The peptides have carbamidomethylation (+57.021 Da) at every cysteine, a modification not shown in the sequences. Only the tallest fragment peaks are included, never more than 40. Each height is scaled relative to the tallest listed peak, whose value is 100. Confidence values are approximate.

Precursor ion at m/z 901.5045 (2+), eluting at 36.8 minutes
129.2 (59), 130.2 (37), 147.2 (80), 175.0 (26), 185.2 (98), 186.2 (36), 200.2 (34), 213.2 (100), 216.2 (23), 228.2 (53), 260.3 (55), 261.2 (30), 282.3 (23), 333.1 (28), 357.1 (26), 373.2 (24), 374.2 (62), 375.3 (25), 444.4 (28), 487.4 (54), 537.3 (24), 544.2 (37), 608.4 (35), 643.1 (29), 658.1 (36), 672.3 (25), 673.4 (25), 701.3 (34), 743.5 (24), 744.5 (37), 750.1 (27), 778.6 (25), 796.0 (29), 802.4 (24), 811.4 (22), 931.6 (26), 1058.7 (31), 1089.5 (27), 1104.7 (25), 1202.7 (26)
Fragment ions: y1 +K (147.2); y2 +I (260.3); y3 +N (374.2); y4 +I (487.4); y10 (1058.7); y13^2+ +NQT (701.3); b2 +LV (213.2); b12 (1202.7); y1-18 (129.2); b3-18 (282.3); a2 (185.2); y7 or b7 (744.5)
Interpretation: LVSTNQTKDASGIINIK (99%)
Chemical formula: C77H136N22O27 | Error: -0.0 ppm | Share of listed intensity explained: 45% | Cleavages seen: 8 of 16 | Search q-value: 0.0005 | Precursor neutral mass: 1800.994 Da | Residues whose order the peaks leave open: L1-V2, S3-T4, N5-T7, K8-G12

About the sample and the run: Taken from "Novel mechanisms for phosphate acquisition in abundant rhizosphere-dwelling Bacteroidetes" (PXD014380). Biological source: Flavobacterium sp. 316. Sample details: strain: DSM2064 (UW101); treatment: phosphate replete; dose: 1.4 mM KH2PO4; medium: Minimal A medium with glucose. Proteolysis was carried out with trypsin. MS/MS acquired on Orbitrap Fusion ETD. Fragment tolerance: 0.5 m/z.